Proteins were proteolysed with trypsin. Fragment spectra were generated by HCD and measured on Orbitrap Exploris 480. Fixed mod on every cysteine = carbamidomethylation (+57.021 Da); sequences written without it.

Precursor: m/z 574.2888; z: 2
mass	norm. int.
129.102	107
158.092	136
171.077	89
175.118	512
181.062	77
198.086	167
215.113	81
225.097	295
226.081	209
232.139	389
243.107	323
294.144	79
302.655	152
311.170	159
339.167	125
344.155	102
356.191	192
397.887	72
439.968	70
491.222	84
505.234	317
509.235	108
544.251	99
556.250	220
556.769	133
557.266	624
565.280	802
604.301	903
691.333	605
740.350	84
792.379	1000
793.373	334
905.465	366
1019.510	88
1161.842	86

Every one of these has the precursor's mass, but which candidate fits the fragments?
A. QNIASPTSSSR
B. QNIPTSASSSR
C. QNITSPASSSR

QNITSPASSSR, candidate C.

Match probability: 99%
Labelled peaks: y1-NH3 at 158.092 | y1 at 175.118 | a2 at 215.113 | b2-H2O at 225.097 | b2-NH3 at 226.081 | b2 at 243.107 | y6-NH3^2 at 294.144 | y6^2 at 302.655 | b3-NH3 at 339.167 | b3 at 356.191 | parent-H2O^2 at 565.280 | y6 at 604.301 | y7 at 691.333 | y8 at 792.379 | y9 at 905.465 | y10 at 1019.510